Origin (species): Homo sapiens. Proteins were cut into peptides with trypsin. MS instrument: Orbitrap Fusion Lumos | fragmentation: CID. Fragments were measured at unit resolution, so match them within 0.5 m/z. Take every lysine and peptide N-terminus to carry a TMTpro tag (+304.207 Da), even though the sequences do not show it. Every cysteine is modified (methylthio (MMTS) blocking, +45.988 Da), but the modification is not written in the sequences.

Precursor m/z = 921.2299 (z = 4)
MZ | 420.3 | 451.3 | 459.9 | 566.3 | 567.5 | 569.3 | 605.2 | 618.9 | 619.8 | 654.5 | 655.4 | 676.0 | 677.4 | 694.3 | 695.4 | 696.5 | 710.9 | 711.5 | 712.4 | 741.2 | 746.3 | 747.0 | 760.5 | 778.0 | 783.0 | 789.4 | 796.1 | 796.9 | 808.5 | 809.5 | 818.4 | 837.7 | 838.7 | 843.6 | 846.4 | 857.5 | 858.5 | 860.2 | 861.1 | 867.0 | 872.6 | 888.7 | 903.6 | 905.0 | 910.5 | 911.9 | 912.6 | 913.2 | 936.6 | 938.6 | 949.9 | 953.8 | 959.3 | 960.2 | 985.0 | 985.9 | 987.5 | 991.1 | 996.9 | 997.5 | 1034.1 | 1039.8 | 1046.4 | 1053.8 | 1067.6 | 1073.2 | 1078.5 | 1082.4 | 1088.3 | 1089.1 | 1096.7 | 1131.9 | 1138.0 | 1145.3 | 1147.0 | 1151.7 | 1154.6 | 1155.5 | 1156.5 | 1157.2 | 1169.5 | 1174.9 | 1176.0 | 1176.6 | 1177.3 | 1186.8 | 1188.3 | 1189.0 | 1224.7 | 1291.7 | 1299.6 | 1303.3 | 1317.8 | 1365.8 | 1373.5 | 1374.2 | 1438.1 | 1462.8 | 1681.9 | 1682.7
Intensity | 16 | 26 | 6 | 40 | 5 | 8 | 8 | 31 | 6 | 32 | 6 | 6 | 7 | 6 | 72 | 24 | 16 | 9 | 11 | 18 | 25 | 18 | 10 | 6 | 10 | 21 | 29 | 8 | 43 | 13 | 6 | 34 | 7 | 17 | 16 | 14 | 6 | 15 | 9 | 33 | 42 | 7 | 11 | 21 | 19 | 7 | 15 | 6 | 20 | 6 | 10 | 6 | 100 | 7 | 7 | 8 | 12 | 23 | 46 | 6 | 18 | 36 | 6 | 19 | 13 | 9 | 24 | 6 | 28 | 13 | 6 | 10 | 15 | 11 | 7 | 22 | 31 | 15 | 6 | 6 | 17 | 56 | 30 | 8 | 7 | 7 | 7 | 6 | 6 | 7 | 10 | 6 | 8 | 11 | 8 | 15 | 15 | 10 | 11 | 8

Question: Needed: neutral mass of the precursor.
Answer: With 1.00728 as the proton mass, (m/z − 1.00728) × 4 = 3680.890 Da.

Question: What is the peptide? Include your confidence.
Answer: {"DGKNNVAIAVTYNHDGSYSMQIEDK": "99%"}

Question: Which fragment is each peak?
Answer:
  420.3 b1
  451.3 y1
  566.3 y2
  567.5 y2 13C
  569.3 b5^2+
  618.9 b6^2+
  654.5 b7^2+
  677.4 y3-H2O
  695.4 y3
  696.5 y3 13C
  710.9 b8^2+
  741.2 b15^3+
  796.1 b10^2+
  808.5 y4
  809.5 y4 13C
  857.5 y12^2+
  872.6 b19^3+
  936.6 y5
  959.3 b21^3+
  985.0 b13^2+
  996.9 b22^3+
  1039.8 b23^3+
  1046.4 y15^2+
  1053.8 b14^2+
  1067.6 y6
  1088.3 y24^3+
  1131.9 y17^2+
  1154.6 y7
  1155.5 y7 13C
  1188.3 y18^2+
  1317.8 y8

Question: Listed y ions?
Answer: y1, y2, y3, y4, y5, y6, y7, y8, y12, y15, y17, y18 and y24.